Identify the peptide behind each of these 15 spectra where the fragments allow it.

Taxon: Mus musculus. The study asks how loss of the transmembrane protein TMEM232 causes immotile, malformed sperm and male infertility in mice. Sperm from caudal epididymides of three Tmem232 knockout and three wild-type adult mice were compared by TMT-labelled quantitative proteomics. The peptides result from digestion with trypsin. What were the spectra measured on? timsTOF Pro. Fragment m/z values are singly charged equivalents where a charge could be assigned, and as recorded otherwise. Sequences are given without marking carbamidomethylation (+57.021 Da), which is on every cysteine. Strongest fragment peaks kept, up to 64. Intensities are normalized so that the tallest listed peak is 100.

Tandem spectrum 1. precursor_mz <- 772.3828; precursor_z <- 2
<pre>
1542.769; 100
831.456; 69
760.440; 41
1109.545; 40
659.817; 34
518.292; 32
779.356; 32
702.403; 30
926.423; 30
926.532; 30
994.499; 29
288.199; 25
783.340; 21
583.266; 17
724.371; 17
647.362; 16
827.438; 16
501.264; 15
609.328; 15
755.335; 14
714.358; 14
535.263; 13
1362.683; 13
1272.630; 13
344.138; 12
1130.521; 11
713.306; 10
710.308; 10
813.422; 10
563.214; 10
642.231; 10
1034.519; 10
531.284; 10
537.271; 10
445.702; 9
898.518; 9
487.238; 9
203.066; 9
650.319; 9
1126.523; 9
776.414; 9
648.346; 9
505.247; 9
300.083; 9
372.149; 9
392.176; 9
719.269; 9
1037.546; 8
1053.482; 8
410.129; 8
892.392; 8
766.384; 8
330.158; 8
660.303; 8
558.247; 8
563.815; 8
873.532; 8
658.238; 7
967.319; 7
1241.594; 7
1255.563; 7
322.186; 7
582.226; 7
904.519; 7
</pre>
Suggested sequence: GTIYDYEALSLNGK [very likely, 90%]
Modified residues: none; Chemical formula: C69H106N16O24; Calculated monoisotopic mass: 1542.7566 Da; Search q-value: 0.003; Species: Mus musculus; Stretches of unproven order: G1-I3, D5-Y6, A8-L9, S10-K14
What each peak is: y5 at 518.292, y7 at 702.403, y8 at 831.456, y10 at 1109.545, y11 at 1272.630, b6 at 713.306, y5-NH3 at 501.264, y11-NH3 at 1255.563

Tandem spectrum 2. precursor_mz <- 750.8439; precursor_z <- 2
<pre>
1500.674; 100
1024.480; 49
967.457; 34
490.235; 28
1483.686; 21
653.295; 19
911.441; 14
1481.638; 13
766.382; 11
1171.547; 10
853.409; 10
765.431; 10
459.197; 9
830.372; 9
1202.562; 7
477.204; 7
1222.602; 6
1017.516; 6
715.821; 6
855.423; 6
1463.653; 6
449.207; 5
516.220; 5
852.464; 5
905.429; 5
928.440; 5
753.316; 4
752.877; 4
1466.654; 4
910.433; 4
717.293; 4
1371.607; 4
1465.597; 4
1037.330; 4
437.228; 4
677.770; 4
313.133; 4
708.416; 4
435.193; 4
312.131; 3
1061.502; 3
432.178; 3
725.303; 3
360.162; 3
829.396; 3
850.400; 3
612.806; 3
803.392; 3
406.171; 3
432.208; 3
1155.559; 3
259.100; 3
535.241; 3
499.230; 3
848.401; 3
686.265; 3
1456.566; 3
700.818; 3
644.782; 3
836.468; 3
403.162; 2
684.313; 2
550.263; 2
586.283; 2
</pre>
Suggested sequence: AGGGSFGGGSLYGGGGSR [very likely, 90%]
Modified residues: none; Chemical formula: C62H93N21O23; Calculated monoisotopic mass: 1499.6753 Da; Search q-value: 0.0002; Species: Mus musculus; Stretches of unproven order: A1-S5, G13-R18
What each peak is: y6 at 490.235, y7 at 653.295, y8 at 766.382, y9 at 853.409, y10 at 910.433, y11 at 967.457, y12 at 1024.480, y13 at 1171.547, y13++ at 586.283, b6 at 477.204, b5-H2O at 312.131, b6-H2O at 459.197, b7-H2O at 516.220, b10-H2O at 717.293, b11-H2O at 830.372, parent at 1500.674, internal GGGS at 259.100

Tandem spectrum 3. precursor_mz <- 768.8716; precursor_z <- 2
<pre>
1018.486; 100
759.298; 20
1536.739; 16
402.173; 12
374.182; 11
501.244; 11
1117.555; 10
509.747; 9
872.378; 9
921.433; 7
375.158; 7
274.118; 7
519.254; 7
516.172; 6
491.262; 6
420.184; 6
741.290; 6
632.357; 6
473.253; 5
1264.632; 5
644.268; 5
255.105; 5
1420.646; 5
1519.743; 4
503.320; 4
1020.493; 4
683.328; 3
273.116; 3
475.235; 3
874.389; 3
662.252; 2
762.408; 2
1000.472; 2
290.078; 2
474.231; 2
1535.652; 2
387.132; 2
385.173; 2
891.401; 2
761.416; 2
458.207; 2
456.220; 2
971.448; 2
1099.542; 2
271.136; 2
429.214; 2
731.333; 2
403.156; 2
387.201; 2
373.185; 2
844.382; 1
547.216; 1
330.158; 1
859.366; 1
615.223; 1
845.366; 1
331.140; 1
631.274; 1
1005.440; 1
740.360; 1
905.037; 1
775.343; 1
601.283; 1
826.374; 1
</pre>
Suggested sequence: GNTFVPCEEKDLK [near certain, 99%]
Modified residues: only the fixed ones; Chemical formula: C66H105N17O23S; Calculated monoisotopic mass: 1535.7290 Da; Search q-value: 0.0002; Species: Mus musculus; Stretches of unproven order: K10-K13
What each peak is: y4 at 503.320, y5 at 632.357, y6 at 761.416, y7 at 921.433, y8 at 1018.486, y8++ at 509.747, y9 at 1117.555, y10 at 1264.632, y11++ at 683.328, y12++ at 740.360, b3 at 273.116, b4 at 420.184, b5 at 519.254, y8-H2O at 1000.472, y9-H2O at 1099.542, b3-H2O at 255.105, b4-H2O at 402.173, b4-NH3 at 403.156, b5-H2O at 501.244, b7-NH3 at 759.298, a5 at 491.262, parent at 1536.739, internal CE at 290.078, internal PCE at 387.132, internal PCEE at 516.172, internal CEEK at 547.216, internal PCEEK at 644.268

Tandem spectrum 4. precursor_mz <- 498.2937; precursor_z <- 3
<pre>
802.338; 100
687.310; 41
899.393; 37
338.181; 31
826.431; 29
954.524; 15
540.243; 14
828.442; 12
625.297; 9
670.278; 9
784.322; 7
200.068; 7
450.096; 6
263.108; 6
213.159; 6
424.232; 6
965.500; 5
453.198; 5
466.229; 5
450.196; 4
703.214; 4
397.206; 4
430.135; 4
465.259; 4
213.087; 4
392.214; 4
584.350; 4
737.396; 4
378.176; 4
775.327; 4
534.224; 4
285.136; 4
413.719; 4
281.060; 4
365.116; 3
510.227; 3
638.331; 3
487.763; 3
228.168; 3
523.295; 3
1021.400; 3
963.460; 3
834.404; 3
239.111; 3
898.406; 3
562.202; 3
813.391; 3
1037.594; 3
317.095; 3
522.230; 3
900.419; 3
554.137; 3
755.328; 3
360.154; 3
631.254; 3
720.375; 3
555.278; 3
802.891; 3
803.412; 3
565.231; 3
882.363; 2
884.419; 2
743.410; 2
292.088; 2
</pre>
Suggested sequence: VLNIVKPNVGHFR [very likely, 90%]
Modified residues: none; Chemical formula: C69H113N21O16; Calculated monoisotopic mass: 1491.8674 Da; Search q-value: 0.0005; Species: Mus musculus; Stretches of unproven order: V1-L2, N3-V5, P7-R13
What each peak is: y7 at 826.431, y7++ at 413.719, y8 at 954.524, b2 at 213.159

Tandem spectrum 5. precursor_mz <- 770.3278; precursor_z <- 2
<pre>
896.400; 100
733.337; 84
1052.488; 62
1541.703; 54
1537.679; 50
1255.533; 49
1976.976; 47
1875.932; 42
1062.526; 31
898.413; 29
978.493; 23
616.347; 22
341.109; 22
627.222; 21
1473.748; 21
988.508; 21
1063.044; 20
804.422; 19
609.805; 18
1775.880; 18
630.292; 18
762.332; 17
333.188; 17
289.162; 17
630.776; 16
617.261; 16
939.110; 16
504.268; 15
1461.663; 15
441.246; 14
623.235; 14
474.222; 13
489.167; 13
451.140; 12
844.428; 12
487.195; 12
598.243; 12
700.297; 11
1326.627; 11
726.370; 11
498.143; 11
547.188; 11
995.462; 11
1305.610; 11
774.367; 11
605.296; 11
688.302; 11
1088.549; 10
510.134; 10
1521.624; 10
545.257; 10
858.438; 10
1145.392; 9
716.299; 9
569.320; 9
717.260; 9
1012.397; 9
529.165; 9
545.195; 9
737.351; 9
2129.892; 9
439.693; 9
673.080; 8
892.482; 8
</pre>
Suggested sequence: EDNEGVYNGSWGGR [very likely, 90%]
Modified residues: none; Chemical formula: C64H90N20O25; Calculated monoisotopic mass: 1538.6386 Da; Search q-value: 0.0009; Species: Mus musculus; Stretches of unproven order: E1-E4, N8-W11, G12-R14
What each peak is: y3 at 289.162, y7 at 733.337, y8 at 896.400, y9 at 995.462, y10 at 1052.488, y8-H2O++ at 439.693, b3-H2O at 341.109, b6-NH3 at 627.222

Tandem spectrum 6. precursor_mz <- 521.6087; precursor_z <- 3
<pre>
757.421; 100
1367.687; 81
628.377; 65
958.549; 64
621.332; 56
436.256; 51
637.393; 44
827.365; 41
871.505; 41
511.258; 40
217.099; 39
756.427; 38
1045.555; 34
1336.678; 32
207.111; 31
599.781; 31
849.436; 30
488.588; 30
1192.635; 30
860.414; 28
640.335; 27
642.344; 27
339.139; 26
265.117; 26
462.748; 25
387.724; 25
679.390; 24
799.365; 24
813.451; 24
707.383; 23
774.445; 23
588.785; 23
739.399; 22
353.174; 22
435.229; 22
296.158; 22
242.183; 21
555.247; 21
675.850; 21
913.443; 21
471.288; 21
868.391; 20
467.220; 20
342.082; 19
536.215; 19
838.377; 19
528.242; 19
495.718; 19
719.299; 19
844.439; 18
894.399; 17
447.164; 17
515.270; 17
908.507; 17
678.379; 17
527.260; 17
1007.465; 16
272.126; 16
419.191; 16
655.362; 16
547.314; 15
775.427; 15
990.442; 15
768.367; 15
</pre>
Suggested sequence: VPSSFSSPHYITLK [near certain, 99%]
Modified residues: none; Chemical formula: C73H111N17O21; Calculated monoisotopic mass: 1561.8140 Da; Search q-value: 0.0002; Species: Mus musculus; Stretches of unproven order: P2-S3, Y10-K14
What each peak is: y5 at 637.393, y6 at 774.445, y6++ at 387.724, y7 at 871.505, y7++ at 436.256, y8 at 958.549, y9 at 1045.555, y10 at 1192.635, y11++ at 640.335, y13+++ at 488.588, y6-H2O at 756.427, y6-NH3 at 757.421, internal PSS at 272.126, internal PSSF at 419.191

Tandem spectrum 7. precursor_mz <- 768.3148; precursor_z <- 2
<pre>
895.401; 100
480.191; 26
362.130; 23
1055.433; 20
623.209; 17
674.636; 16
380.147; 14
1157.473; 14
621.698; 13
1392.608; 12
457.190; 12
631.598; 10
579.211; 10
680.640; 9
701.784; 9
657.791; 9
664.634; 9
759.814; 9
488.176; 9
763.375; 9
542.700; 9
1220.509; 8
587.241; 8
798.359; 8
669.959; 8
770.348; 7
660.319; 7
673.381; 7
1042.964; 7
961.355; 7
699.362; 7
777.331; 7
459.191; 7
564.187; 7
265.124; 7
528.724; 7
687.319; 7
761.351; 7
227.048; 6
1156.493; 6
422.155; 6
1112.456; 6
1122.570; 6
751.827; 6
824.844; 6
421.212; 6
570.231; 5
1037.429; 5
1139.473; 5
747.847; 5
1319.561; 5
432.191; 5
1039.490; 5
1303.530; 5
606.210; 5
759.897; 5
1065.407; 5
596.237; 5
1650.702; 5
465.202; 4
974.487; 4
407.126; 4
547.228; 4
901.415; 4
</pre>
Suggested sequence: DTYTCPTEEEYK [very likely, 90%]
Modified residues: only the fixed ones; Chemical formula: C65H94N14O27S; Calculated monoisotopic mass: 1534.6134 Da; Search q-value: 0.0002; Species: Mus musculus; Stretches of unproven order: D1-T2, T7-K12
What each peak is: y6 at 798.359, y7 at 895.401, y8 at 1055.433, y9 at 1156.493, y10 at 1319.561, b3 at 380.147, y3-H2O at 421.212, y8-H2O at 1037.429, y9-NH3 at 1139.473, y9-NH3++ at 570.231, y11-H2O++ at 701.784, b3-H2O at 362.130, b5-H2O at 623.209, parent-NH3++ at 759.814

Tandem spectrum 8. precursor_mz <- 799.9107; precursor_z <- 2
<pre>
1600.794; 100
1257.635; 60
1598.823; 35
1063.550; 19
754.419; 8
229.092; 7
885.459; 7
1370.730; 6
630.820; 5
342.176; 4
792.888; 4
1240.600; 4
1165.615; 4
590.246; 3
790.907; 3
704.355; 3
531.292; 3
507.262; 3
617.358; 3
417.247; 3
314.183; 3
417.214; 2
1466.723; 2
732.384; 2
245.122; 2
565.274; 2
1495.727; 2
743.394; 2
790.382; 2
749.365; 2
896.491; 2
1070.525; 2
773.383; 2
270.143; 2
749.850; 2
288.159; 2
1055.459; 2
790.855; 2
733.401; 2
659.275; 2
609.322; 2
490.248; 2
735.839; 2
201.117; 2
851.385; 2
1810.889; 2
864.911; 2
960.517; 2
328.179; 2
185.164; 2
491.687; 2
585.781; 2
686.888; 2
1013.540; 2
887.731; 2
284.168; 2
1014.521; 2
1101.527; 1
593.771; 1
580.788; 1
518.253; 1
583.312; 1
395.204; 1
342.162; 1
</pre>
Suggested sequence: NNIPFQMHTVELR [near certain, 99%]
Modified residues: none; Chemical formula: C70H111N21O20S; Calculated monoisotopic mass: 1597.8035 Da; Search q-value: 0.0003; Species: Mus musculus; Stretches of unproven order: P4-F5, T9-V10, E11-R13
What each peak is: y3 at 417.247, y5 at 617.358, y6 at 754.419, y7 at 885.459, y8++ at 507.262, y10 at 1257.635, y11 at 1370.730, b2 at 229.092, b3 at 342.176, y10-NH3 at 1240.600, a3 at 314.183, parent-H2O++ at 790.907

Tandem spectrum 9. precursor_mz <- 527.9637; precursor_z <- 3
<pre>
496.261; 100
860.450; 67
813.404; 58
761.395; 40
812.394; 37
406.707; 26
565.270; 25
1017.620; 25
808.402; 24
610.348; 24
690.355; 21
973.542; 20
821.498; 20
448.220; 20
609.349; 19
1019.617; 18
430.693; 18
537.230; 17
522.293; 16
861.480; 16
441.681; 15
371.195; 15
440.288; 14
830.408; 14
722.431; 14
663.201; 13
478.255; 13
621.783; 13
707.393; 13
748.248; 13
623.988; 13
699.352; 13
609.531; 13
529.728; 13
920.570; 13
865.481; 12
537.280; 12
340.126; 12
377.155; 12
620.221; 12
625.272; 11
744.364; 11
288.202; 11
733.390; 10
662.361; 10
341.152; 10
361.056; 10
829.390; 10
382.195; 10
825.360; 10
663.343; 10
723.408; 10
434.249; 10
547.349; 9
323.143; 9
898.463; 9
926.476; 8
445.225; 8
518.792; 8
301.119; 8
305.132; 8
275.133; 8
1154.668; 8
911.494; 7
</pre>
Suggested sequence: AVQEHPVVLLPSHR [near certain, 99%]
Modified residues: none; Chemical formula: C71H116N22O19; Calculated monoisotopic mass: 1580.8787 Da; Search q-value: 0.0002; Species: Mus musculus; Stretches of unproven order: A1-E4, P11-R14
What each peak is: y4 at 496.261, y5 at 609.349, y6 at 722.431, y7 at 821.498, y8 at 920.570, y9 at 1017.620, y10 at 1154.668, b5 at 565.270, b7 at 761.395, b8 at 860.450, b9 at 973.542, y4-H2O at 478.255, b7-NH3 at 744.364, a5 at 537.280, parent-NH3+++ at 522.293

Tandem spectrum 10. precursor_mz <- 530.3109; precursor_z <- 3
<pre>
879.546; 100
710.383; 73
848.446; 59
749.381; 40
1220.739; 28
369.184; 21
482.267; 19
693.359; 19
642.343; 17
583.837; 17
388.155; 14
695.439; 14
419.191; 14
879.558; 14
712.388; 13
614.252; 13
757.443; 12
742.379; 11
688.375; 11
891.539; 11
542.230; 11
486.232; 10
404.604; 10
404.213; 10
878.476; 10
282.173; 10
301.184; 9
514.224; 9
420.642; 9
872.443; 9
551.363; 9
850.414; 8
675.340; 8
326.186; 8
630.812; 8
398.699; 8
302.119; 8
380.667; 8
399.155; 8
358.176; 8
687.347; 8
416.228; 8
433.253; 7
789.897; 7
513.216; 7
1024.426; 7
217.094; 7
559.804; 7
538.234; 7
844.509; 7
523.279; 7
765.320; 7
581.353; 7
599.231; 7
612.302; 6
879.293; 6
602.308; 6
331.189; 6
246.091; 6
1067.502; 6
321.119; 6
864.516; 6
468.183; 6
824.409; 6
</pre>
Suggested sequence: LDPKKLALDTSFLK [toss-up, 60%]; else none of these [toss-up, 40%]
What each peak is: y6 at 710.383, b6 at 695.439, b8 at 879.558, y6-NH3 at 693.359

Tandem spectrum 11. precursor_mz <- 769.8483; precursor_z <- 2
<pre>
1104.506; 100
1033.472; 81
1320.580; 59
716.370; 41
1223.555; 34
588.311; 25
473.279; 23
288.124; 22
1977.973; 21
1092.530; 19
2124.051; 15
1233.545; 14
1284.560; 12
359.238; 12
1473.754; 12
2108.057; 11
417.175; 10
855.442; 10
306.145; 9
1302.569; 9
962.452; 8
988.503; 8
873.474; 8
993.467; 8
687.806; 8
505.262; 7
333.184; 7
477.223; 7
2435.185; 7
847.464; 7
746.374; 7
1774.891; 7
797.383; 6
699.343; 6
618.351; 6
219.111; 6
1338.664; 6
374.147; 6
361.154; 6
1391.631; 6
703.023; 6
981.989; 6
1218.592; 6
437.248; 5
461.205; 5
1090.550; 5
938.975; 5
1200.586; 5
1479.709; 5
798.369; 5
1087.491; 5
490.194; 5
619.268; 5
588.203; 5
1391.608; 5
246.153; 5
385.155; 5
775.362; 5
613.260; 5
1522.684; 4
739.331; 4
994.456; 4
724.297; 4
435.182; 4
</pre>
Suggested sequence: AFSEDEALAQQDSK [very likely, 90%]
Modified residues: none; Chemical formula: C64H99N17O27; Calculated monoisotopic mass: 1537.6896 Da; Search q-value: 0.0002; Species: Mus musculus; Stretches of unproven order: A1-F2, D5-Q10, Q11-K14
What each peak is: y4 at 477.223, y10 at 1104.506, y11 at 1233.545, y12 at 1320.580, b2 at 219.111, b3 at 306.145, b4 at 435.182, y10-NH3 at 1087.491, y12-H2O at 1302.569, b4-H2O at 417.175

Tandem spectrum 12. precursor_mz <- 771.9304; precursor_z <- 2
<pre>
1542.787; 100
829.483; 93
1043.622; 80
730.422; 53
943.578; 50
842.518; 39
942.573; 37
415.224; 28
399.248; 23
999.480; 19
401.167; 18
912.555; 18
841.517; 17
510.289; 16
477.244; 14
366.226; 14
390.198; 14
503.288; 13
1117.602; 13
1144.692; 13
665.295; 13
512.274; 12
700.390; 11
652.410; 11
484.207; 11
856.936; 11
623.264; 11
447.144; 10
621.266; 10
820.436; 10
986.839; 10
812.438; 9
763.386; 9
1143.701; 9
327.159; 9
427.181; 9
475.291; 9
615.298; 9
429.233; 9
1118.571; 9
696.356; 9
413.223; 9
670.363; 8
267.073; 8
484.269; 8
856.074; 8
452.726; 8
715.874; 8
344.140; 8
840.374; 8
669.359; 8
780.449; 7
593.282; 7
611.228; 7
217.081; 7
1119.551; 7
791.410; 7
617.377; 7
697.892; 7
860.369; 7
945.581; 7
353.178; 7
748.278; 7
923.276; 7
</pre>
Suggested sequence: GVDEVTIVNILTNR [very likely, 90%]
Modified residues: none; Chemical formula: C66H115N19O23; Calculated monoisotopic mass: 1541.8413 Da; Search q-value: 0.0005; Species: Mus musculus; Stretches of unproven order: G1-E4, N9-R14
What each peak is: y6 at 730.422, y7 at 829.483, y8 at 942.573, y9 at 1043.622, b4 at 401.167, b7-H2O at 696.356

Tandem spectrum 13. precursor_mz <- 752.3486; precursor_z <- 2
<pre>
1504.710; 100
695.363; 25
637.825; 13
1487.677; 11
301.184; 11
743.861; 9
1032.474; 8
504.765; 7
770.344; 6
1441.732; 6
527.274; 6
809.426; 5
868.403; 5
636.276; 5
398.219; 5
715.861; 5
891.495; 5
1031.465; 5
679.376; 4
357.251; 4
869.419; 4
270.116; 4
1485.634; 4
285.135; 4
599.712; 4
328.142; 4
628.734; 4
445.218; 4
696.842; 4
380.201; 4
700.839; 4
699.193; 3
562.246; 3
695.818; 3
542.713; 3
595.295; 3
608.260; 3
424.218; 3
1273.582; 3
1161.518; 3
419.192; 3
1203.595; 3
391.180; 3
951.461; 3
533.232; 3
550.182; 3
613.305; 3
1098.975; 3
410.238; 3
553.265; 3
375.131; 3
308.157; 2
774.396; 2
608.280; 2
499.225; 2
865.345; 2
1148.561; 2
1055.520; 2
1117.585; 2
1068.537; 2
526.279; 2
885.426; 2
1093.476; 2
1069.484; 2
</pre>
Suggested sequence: ETLEYVTDEYNK [very likely, 90%]
Modified residues: none; Chemical formula: C66H98N14O26; Calculated monoisotopic mass: 1502.6777 Da; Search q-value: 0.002; Species: Mus musculus; Stretches of unproven order: E1-T2, L3-E4, V6-D8, Y10-K12
What each peak is: y3 at 424.218, y4 at 553.265, y7 at 868.403, y8 at 1031.465, y10 at 1273.582, b5 at 636.276

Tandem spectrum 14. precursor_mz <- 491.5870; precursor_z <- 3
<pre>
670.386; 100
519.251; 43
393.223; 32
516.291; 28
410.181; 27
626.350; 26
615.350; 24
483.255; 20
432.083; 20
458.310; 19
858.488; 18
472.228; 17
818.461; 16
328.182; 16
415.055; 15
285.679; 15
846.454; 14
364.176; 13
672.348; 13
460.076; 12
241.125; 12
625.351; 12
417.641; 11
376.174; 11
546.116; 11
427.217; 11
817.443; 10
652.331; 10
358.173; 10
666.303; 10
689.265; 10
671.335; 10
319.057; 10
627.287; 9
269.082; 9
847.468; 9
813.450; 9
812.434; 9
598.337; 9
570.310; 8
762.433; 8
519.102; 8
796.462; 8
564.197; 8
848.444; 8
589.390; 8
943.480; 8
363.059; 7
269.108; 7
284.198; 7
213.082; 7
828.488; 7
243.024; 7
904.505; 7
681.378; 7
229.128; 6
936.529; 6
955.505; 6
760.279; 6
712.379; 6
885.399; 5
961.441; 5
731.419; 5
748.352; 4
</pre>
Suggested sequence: HLMHHFPDLLGR [very likely, 90%]
Modified residues: none; Chemical formula: C67H101N21O15S; Calculated monoisotopic mass: 1471.7507 Da; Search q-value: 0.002; Species: Mus musculus; Stretches of unproven order: H1-H4, P7-D8, L9-R12
What each peak is: y4 at 458.310, y6 at 670.386, y7 at 817.443, b4 at 519.251, b3-H2O at 364.176, internal LLG at 284.198

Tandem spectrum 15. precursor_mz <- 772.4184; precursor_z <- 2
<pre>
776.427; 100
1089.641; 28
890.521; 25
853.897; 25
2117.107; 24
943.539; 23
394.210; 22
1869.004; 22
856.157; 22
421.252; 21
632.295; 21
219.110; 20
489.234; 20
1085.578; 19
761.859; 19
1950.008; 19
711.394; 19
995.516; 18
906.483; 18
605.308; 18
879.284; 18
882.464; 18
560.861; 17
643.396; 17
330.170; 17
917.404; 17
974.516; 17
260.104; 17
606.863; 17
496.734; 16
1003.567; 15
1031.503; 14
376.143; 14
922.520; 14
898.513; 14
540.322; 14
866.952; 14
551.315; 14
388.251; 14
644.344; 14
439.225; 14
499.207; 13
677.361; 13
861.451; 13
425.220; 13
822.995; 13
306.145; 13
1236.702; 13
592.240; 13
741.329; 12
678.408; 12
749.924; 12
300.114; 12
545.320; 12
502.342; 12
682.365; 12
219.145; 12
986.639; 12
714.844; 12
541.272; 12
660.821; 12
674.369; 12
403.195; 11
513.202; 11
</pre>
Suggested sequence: FVFFNIPQIQYK [very likely, 90%]
Modified residues: none; Chemical formula: C78H110N16O17; Calculated monoisotopic mass: 1542.8235 Da; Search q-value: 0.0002; Species: Mus musculus; Stretches of unproven order: F1-F3, N5-I6, P7-Q8, I9-K12
What each peak is: y4 at 551.315, y6 at 776.427, y8 at 1003.567, b3 at 394.210, b4 at 541.272, a2 at 219.145